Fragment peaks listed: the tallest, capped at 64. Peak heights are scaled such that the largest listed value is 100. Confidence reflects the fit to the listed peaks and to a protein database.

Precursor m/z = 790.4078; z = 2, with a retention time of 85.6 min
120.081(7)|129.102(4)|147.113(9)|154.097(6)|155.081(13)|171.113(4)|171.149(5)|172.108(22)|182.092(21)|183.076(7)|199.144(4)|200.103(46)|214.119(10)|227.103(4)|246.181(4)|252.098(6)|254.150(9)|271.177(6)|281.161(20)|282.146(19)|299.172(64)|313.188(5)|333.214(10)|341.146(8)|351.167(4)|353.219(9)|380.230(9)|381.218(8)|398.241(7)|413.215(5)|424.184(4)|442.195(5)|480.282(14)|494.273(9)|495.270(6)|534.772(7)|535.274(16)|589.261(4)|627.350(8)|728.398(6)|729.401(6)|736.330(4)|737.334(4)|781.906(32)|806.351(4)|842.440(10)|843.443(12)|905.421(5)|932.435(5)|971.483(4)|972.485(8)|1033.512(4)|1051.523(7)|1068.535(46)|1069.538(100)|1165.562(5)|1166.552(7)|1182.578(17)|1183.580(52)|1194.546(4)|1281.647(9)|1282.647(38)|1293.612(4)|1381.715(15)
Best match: QAVVNPENTFFSVK 0.99
Chemical formula: C72H110N18O22
Monoisotopic mass: 1578.8042 Da
Precursor mass error: -2.0 ppm
Explained intensity: 54%
Bond coverage: 12 of 13
Measured neutral mass: 1578.801 Da
Order not shown by the fragments: Q1-A2
Explained peaks: y1 at 147.113, y2 at 246.181, y3 at 333.214, y4 at 480.282, y5 at 627.350, y6 at 728.398, y7 at 842.440, y8 at 971.483, y9 at 1068.535, y9++ at 534.772, y10 at 1182.578, y11 at 1281.647, b2 at 200.103, b3 at 299.172, b4 at 398.241, y1-H2O at 129.102, y7-NH3++ at 413.215, y10-NH3 at 1165.562, b2-H2O at 182.092, b2-NH3 at 183.076, b3-H2O at 281.161, b3-NH3 at 282.146, b4-H2O at 380.230, b5-H2O at 494.273, a2 at 172.108, a3 at 271.177, internal-AV at 171.113, internal-VV-CO at 171.149, internal-VV at 199.144, internal-VN at 214.119, internal-PE at 227.103, internal-VVN at 313.188, internal-NPE at 341.146, internal-PENT at 442.195, internal-PENTF at 589.261, internal-PENTFF at 736.330, imm(F) at 120.081

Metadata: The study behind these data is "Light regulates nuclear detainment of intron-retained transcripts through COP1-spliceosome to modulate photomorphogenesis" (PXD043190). Species: Arabidopsis thaliana. Sample details: genotype: DCS3 overexpression (HA tag); treatment: immunoprecipitation bait DCS3 (HA tag). The proteins had been digested by trypsin. The instrument was Orbitrap Fusion, and the fragmentation method was HCD.